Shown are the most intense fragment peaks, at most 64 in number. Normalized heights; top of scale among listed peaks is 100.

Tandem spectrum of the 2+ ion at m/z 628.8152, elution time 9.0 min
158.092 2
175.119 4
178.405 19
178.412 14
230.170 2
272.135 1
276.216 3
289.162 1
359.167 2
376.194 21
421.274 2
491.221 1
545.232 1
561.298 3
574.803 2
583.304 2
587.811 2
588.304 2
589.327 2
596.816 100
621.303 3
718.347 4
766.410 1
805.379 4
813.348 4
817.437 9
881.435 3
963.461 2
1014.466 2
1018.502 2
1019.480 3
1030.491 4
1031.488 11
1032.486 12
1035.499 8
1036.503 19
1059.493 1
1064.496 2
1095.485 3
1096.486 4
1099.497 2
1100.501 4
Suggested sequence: (tmtpro)-M(ox)SNLDSNR 99%
Mods: a TMTpro tag on the N-terminus and oxidation on M1; Elemental formula: C43[13C]7H86N14[15N]2O19S; Cleavages seen: 6 of 7; From protein: Protein S100-A4 (S100A4, P26447); Residues: 59-66; Specificity: one end was not made by the enzyme
Identified fragments:
ion	m/z
precursor-CH4SO++	596.816
y3	376.194
b5-CH4SO	817.437
y1	175.119
y7	805.379
y6	718.347
b5	881.435
b3-CH4SO	589.327
y1-NH3	158.092
b7-H2O	1064.496
y3-NH3	359.167
y2-NH3	272.135
y2	289.162
y4	491.221
b4	766.410

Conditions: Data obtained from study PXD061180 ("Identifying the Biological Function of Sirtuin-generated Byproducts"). The sample is from Homo sapiens. Experimental condition: strain: HCT116; material: cell lysate; extract: soluble fraction after 48-58 °C heat gradient; multiplexed treatments: water control, O-acetyl-ADP-ribose, ADP-ribose, nicotinamide, NAD, AMP (1 mM each). The enzyme used for digestion was trypsin. Run on Orbitrap Fusion Lumos, fragmented with HCD.